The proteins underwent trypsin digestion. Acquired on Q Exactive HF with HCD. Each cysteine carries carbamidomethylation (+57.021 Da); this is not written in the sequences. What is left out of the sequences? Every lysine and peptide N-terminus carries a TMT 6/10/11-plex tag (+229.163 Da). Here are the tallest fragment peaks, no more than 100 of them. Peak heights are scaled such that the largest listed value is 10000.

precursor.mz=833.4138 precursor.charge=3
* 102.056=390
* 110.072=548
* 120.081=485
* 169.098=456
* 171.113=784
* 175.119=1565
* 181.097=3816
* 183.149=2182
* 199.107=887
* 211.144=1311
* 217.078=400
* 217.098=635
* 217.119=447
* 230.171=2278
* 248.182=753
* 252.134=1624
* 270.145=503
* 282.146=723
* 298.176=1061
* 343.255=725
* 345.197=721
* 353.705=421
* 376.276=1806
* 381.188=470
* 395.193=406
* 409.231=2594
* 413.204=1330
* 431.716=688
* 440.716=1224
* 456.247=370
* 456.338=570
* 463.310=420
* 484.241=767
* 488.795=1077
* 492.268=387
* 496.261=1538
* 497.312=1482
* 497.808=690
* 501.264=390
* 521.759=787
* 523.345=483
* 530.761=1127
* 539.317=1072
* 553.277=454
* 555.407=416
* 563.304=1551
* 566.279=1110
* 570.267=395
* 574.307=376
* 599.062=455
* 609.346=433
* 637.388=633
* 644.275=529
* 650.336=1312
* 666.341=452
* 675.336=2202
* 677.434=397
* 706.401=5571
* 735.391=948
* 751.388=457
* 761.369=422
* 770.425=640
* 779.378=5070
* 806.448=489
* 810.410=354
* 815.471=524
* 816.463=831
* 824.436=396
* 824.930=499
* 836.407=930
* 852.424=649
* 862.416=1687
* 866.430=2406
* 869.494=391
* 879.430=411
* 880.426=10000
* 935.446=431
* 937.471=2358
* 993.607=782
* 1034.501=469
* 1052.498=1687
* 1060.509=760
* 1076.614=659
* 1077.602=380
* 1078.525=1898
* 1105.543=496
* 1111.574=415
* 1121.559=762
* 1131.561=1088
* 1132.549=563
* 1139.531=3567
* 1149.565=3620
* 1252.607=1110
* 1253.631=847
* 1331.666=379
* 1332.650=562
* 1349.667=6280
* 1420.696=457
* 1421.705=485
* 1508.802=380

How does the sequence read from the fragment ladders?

The precursor's neutral mass is 2497.220 Da, given m/z 833.4138 and charge 3+.

Starting from water plus a proton (19.018), the y series reads from the C-terminus:
y1 175.119: +156.101 = R
y3 409.231: +234.112 = a mass that would fit A + Y, or F + S, or H + P
y4 496.261: +87.030 = S
y5 609.346: +113.085 = L/I
y6 706.401: +97.055 = P
y7 866.430: +160.029 = C(+57.02)
y8 937.471: +71.041 = A
y9 1052.498: +115.027 = D
y10 1139.531: +87.033 = S
y11 1252.607: +113.076 = L/I
y12 1349.667: +97.060 = P
y13 1420.696: +71.029 = A
Beyond the last y ion, up to the whole peptide (MH+): 1077.53 = an unread stretch

Stepping through the b ions from the N-terminus, beginning from a proton (1.007):
b1 345.197: +344.190 = D with the terminal +229.16
b2 492.268: +147.071 = F
b3 563.304: +71.036 = A
b4 650.336: +87.032 = S
b5 779.378: +129.042 = E
b6 880.426: +101.048 = T
b8 1078.525: +198.099 = a mass that would fit P + T
b9 1149.565: +71.040 = A

Reading, N- to C-terminus: DFASET<gap 198.099>APLSDACPLS<gap 234.112>R (unresolved stretches are given as masses). L is written for L/I.

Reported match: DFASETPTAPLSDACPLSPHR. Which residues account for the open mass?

198.099 = PT (calculated 198.100)
234.112 = PH (calculated 234.112)
Its calculated mass is 2497.211 Da, and the precursor gives 2497.220.

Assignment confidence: 99%
Peaks accounted for: 175.119: y1+; 409.231: y3+; 496.261: y4+; 609.346: y5+; 706.401: y6+; 353.705: y6++; 866.430: y7+; 937.471: y8+; 1052.498: y9+; 1139.531: y10+; 570.267: y10++; 1252.607: y11+; 1349.667: y12+; 675.336: y12++; 1420.696: y13+; 761.369: y14++; 345.197: b1+; 492.268: b2+; 563.304: b3+; 650.336: b4+; 779.378: b5+; 880.426: b6+; 1078.525: b8+; 1149.565: b9+; 1331.666: y12-H2O+; 1332.650: y12-NH3+; 862.416: b6-H2O+; 1060.509: b8-H2O+; 1131.561: b9-H2O+; 751.388: a5+; 169.098: int(AP); 171.113: int(TP-CO); 181.097: int(TP-H2O); 183.149: int(PL-CO); 199.107: int(TP); 211.144: int(PL); 252.134: int(PTA-H2O); 270.145: int(PTA); 298.176: int(PLS); 413.204: int(PLSD); 484.241: int(PLSDA); 644.275: int(PLSDAC); 102.056: imm. E; 110.072: imm. H; 120.081: imm. F; 230.171: intact tag; 1421.705: y13+ M+1